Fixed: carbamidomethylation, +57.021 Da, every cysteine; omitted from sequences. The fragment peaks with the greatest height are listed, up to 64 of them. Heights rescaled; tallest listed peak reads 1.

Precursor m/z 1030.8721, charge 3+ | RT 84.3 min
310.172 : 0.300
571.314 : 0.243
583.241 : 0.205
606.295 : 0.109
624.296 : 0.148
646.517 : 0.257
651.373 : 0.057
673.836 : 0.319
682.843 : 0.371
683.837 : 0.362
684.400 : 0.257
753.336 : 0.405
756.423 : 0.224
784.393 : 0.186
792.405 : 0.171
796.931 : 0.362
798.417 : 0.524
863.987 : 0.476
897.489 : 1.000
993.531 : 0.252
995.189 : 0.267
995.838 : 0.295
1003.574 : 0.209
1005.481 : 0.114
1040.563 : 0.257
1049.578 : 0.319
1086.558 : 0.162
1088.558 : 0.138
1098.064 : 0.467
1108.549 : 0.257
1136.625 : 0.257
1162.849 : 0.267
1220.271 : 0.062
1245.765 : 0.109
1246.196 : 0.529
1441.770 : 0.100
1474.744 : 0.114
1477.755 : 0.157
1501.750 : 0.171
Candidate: LLVIDEDVPGGASAYILQQILEEQDAYK [90%]
Mods: none | Formula: C139H220N32O47 | Precursor error: +4.4 ppm | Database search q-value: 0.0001 | Protein match: 3-methyl-2-oxobutanoate dehydrogenase (2-methylpropanoyl-transferring) (Fjoh_4512, A5FBA2) | Protein's organism: Flavobacterium johnsoniae | Precursor neutral mass: 3089.594 Da
Ions assigned:
* 310.172 = y2
* 606.295 = y5-H2O
* 624.296 = y5
* 673.836 = y11-H2O++
* 682.843 = y11++
* 753.336 = y6
* 798.417 = b7
* 897.489 = b8
* 1088.558 = y20-H2O++
* 1108.549 = y9
* 1477.755 = y12

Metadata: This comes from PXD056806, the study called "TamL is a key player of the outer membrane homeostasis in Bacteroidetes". The sample derives from Flavobacterium johnsoniae. Sample conditions: medium: CYE medium. Protease: trypsin. Instrument = timsTOF Pro.